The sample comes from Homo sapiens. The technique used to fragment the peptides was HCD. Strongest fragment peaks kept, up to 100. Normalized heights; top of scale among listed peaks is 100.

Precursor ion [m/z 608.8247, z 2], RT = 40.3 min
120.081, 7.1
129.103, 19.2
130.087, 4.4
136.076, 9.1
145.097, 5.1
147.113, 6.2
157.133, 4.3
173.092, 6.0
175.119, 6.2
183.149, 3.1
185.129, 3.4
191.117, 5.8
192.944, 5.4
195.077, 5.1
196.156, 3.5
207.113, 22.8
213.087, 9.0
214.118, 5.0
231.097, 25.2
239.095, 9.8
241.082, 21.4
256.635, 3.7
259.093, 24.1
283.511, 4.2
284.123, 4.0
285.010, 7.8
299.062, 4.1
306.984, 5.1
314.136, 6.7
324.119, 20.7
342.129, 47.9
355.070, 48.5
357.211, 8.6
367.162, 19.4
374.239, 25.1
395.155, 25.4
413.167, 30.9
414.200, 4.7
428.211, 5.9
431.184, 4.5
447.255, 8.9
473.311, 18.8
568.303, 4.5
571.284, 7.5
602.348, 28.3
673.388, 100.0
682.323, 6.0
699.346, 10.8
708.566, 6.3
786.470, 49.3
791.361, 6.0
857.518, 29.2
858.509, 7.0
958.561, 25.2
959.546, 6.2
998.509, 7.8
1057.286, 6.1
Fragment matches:
m/z 147.113: y1
m/z 374.239: y3
m/z 473.311: y4
m/z 602.348: y5
m/z 673.388: y6
m/z 786.470: y7
m/z 857.518: y8
m/z 958.561: y9
m/z 259.093: b2
m/z 431.184: b4
m/z 129.103: y1-18
m/z 130.087: y1-17
m/z 357.211: y3-17
m/z 241.082: b2-18
m/z 342.129: b3-18
m/z 413.167: b4-18
m/z 231.097: a2
m/z 145.097: int(TA-28)
m/z 157.133: int(AL-28)
m/z 173.092: int(TA)
m/z 185.129: int(AL)
m/z 214.118: int(VN)
m/z 414.200: int(AEVN)
Candidates, best first:
- EETALAEVNLK (confidence 99%)
Monoisotopic mass: 1215.6347 Da
Error: +0.1 ppm
Explained intensity: 61%
From protein: Exosome complex component RRP43 (EXOSC8, Q96B26)
Order taken from the database: N9-L10